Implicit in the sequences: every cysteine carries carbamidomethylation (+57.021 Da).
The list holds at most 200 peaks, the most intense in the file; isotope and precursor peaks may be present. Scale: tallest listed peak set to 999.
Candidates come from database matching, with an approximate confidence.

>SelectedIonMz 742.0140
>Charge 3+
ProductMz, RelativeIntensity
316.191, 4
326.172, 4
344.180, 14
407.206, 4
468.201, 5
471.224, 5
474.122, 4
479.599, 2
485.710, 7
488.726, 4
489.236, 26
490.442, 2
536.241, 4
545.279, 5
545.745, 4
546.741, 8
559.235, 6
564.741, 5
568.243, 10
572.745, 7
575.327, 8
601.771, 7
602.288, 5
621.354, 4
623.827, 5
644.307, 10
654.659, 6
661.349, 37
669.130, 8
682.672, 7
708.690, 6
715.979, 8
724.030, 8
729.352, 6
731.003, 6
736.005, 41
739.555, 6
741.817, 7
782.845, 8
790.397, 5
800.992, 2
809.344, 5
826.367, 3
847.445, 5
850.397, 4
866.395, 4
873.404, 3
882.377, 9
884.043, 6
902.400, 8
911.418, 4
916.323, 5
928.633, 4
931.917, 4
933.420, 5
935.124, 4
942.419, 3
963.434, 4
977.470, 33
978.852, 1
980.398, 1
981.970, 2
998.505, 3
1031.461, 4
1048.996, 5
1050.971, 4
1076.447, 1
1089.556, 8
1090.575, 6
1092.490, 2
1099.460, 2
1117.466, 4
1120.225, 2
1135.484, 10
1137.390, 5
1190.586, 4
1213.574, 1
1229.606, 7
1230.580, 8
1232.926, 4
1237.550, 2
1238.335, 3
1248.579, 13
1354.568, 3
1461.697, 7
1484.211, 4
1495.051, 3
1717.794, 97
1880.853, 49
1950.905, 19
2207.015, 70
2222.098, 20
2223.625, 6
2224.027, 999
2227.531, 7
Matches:
* EK[hydroxyisobutyryl]YPCHSFIGEESVAAGEK | tentative, 40%
Annotated peaks: [(316.191, "a2"), (326.172, "b2-H2O"), (344.180, "b2"), (485.710, "b7-H2O++"), (488.726, "y10++"), (489.236, "b3-H2O"), (545.279, "y11++"), (559.235, "b8-H2O++"), (568.243, "b8++"), (644.307, "b10-H2O++"), (661.349, "y7"), (736.005, "parent-H2O+++"), (790.397, "y8"), (850.397, "y16-H2O++"), (866.395, "b14-H2O++"), (902.400, "y9-NH3"), (931.917, "y17-H2O++"), (1089.556, "y11"), (1117.466, "b8-H2O"), (1135.484, "b8"), (1230.580, "b9-H2O"), (1248.579, "b9"), (1717.794, "y16"), (1880.853, "y17"), (2224.027, "parent")]

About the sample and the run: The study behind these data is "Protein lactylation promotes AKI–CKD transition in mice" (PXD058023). Sample organism: Mus musculus. Sample details: material: kidney. Digestion of the proteins employed trypsin. Acquisition was done on timsTOF Pro. These are deconvoluted peaks, so an ion of higher charge, the precursor included, can appear at its 1+ m/z.